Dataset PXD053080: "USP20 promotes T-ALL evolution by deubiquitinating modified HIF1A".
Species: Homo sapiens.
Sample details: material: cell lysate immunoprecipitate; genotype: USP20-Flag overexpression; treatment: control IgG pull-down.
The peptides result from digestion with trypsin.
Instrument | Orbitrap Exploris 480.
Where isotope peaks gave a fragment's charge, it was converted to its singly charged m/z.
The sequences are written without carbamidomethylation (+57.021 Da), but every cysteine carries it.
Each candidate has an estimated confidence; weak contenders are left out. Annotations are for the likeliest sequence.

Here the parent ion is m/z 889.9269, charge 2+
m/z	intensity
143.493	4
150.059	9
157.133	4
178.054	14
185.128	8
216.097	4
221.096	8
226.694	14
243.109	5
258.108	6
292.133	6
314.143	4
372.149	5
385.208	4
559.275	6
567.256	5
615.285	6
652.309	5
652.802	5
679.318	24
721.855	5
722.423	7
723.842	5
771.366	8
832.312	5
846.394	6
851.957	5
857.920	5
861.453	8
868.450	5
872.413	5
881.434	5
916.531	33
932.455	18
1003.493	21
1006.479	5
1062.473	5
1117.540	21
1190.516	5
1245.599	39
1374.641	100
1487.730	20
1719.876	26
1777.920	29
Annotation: 150.059 = y1 +M | 221.096 = y2 +A | 292.133 = y3 +A | 185.128 = b2 +AL | 385.208 = b4 +EA | 932.455 = b10 | 1003.493 = b11 +A | 1117.540 = b12 +N | 559.275 = b12^2 | 1245.599 = b13 +Q | 1374.641 = b14 +E | 1487.730 = b15 +I | 679.318 = b14-NH3^2 | 771.366 = b16-NH3^2 | 157.133 = a2 | 243.109 = internal NQ | 258.108 = internal QE | 372.149 = internal NQE
Putative IDs: {"ALEAAHGPGQANQEIAAM": "99%"}
Chemical formula: C74H119N23O26S | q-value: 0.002 | Species: Homo sapiens | Observed mass: 1777.839 Da | Cleavage: one end was not made by the enzyme | Residues the ladder does not order: A1-L2, E3-A4, A5-Q10